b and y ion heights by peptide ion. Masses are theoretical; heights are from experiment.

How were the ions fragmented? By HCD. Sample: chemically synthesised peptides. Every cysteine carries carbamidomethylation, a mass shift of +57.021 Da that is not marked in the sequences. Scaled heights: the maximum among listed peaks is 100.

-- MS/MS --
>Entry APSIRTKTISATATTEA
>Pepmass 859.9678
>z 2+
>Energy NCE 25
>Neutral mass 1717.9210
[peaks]
169.097; 3 b2
219.098; 4 y2
256.129; 4 b3
320.145; 7 y3
369.213; 3 b4
421.193; 9 y4
492.230; 6 y5
525.314; 6 b5
563.833; 6 b11^2
593.278; 8 y6
614.356; 14 b12^2
649.875; 32 b13^2
700.399; 48 b14^2
750.923; 46 b15^2
754.457; 7 b7
815.444; 100 b16^2
824.449; 8 y16^2
855.505; 6 b8
864.431; 3 y9
968.589; 22 b9
1055.621; 6 b10
1126.658; 14 b11
1227.706; 9 b12
1298.743; 14 b13
1399.790; 6 b14

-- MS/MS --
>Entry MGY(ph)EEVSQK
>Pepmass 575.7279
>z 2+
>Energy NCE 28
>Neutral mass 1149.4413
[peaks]
147.113; 12 y1
189.069; 16 b2
275.171; 5 y2
362.203; 40 y3
432.099; 18 b3
461.272; 16 y4
510.208; 16 y8^2
561.141; 9 b4
590.314; 13 y5
690.184; 14 b5
719.357; 18 y6
789.253; 8 b6
876.284; 2 b7
962.387; 28 y7
1004.343; 2 b8
1019.408; 100 y8

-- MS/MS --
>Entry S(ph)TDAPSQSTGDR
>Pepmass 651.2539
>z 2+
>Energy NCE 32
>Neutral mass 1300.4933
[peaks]
175.119; 4 y1
269.053; 7 b2
347.167; 3 y3
384.080; 13 b3
424.199; 24 y8^2
448.215; 4 y4
455.117; 2 b4
459.717; 13 y9^2
535.247; 12 y5
663.306; 5 y6
750.338; 12 y7
847.390; 100 y8
918.428; 29 y9
1033.454; 7 y10

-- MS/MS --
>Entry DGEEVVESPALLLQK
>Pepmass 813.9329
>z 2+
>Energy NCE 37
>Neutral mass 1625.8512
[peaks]
147.113; 11 y1
173.056; 42 b2
275.171; 20 y2
302.098; 100 b3
388.255; 45 y3
391.760; 2 y7^2
431.141; 86 b4
501.340; 40 y4
530.209; 24 b5
614.424; 16 y5
629.278; 2 b6
685.461; 3 y6
782.513; 35 y7
869.545; 26 y8
998.588; 21 y9
1097.656; 25 y10
1196.725; 6 y11
1325.767; 1 y12

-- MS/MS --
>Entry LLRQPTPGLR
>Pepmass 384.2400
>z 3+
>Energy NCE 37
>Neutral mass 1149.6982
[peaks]
175.119; 30 y1
221.642; 6 y4^2
227.175; 3 b2
256.171; 3 b4^2
288.203; 4 y2
304.698; 2 b5^2
345.224; 17 y3
383.277; 28 b3
442.277; 100 y4
462.772; 4 y8^2
511.335; 30 b4
519.314; 3 y9^2
543.325; 2 y5
640.378; 5 y6

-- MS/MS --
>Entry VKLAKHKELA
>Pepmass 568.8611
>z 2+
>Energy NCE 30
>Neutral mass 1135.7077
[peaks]
203.139; 14 y2
228.171; 40 b2
341.255; 16 b3
403.274; 7 b7^2
412.292; 5 b4
455.279; 26 y8^2
460.277; 13 y4
467.795; 29 b8^2
519.327; 60 y9^2
524.337; 100 b9^2
540.387; 9 b5
597.336; 30 y5
677.446; 4 b6
725.430; 20 y6
796.468; 29 y7
805.541; 12 b7
909.552; 77 y8
934.583; 9 b8

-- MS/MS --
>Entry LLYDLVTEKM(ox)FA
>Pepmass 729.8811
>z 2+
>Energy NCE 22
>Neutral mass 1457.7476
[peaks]
227.175; 52 b2
237.123; 50 y2
384.159; 17 y3
390.239; 12 b3
505.266; 33 b4
512.254; 26 y4
538.305; 4 b9^2
611.823; 62 b10^2
616.797; 31 y10^2
618.350; 33 b5
641.296; 27 y5
673.339; 6 y11^2
685.357; 37 b11^2
717.418; 44 b6
742.344; 100 y6
818.466; 10 b7
841.412; 64 y7
947.508; 13 b8
954.496; 20 y8
1069.523; 32 y9
1075.603; 29 b9
1222.639; 57 b10
1232.587; 59 y10
1345.671; 3 y11
1369.707; 1 b11

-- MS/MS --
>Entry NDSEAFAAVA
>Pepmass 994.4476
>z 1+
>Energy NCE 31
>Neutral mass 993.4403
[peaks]
230.077; 100 b2
317.109; 41 b3
446.152; 43 b4
517.189; 77 b5
664.257; 56 b6
735.294; 68 b7
806.332; 48 b8

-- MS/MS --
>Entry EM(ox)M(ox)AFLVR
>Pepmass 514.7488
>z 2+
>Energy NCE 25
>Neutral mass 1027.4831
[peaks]
175.119; 48 y1
274.187; 57 y2
277.085; 14 b2
376.710; 30 y6^2
387.271; 100 y3
424.121; 4 b3
450.228; 19 y7^2
495.158; 3 b4
534.340; 92 y4
605.377; 68 y5
642.226; 2 b5
752.412; 69 y6
755.310; 2 b6

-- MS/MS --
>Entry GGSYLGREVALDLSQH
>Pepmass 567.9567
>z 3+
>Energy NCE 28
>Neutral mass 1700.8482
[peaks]
115.050; 4 b2
156.077; 48 y1
202.082; 12 b3
242.629; 2 y4^2
284.135; 7 y2
346.180; 3 b7^2
356.685; 14 y6^2
365.146; 8 b4
371.167; 33 y3
392.203; 3 y7^2
410.701; 5 b8^2
460.235; 13 b9^2
478.230; 8 b5
484.251; 38 y4
495.754; 11 b10^2
552.296; 4 b11^2
584.309; 3 y10^2
599.278; 77 y5
609.809; 3 b12^2
612.820; 100 y11^2
669.362; 87 y12^2
691.352; 2 b7
712.362; 38 y6
750.894; 26 y13^2
783.400; 30 y7
794.410; 11 y14^2
820.395; 16 b8
882.468; 1 y8
919.463; 12 b9
990.500; 26 b10
1103.584; 2 b11
1218.611; 4 b12

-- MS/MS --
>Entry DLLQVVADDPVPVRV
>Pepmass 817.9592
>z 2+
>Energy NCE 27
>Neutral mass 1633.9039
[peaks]
229.118; 52 b2
274.187; 24 y2
342.202; 48 b3
373.256; 2 y3
470.261; 28 b4
470.309; 93 y4
569.329; 67 b5
647.362; 8 y12^2
666.430; 73 y6
668.398; 28 b6
703.904; 4 y13^2
739.435; 11 b7
781.457; 25 y7
854.462; 4 b8
896.484; 34 y8
967.521; 77 y9
969.489; 5 b9
1066.589; 100 y10
1165.658; 46 y11
1293.716; 16 y12
1406.800; 2 y13

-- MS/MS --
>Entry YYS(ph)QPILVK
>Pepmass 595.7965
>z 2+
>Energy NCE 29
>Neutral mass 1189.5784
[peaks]
147.113; 47 y1
246.181; 33 y2
327.134; 47 b2
359.265; 37 y3
472.349; 5 y4
494.132; 10 b3
514.265; 5 y8^2
569.402; 100 y5
622.191; 2 b4
697.461; 12 y6
864.459; 66 y7
1027.522; 8 y8

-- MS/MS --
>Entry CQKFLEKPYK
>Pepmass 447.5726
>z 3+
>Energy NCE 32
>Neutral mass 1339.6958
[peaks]
147.113; 45 y1
204.118; 6 y3^2
268.166; 4 y4^2
289.096; 26 b2
310.176; 31 y2
339.176; 2 b5^2
407.229; 100 y3
417.191; 13 b3
462.763; 5 y7^2
516.271; 3 b8^2
526.811; 10 y8^2
535.324; 22 y4
564.260; 31 b4
597.802; 3 b9^2
664.366; 26 y5
677.344; 12 b5
777.451; 12 y6
806.387; 8 b6
924.519; 9 y7

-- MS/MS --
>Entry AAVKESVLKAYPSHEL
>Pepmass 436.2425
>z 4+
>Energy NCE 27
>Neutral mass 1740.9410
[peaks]
132.102; 11 y1
143.081; 38 b2
242.150; 4 b3
261.145; 4 y2
291.648; 27 y5^2
293.663; 2 b6^2
373.179; 6 y6^2
398.203; 17 y3
472.745; 13 y8^2
485.235; 20 y4
499.306; 11 b10^2
500.940; 41 y13^3
529.287; 25 y9^2
533.963; 79 y14^3
537.623; 4 b15^3
557.642; 100 y15^3
578.822; 5 y10^2
580.837; 9 b11^2
582.288; 88 y5
586.320; 18 b6
622.338; 20 y11^2
672.880; 4 b13^2
685.388; 8 b7
686.859; 42 y12^2
745.352; 22 y6
750.906; 39 y13^2
798.472; 4 b8
816.389; 30 y7
944.484; 7 y8
1057.568; 3 y9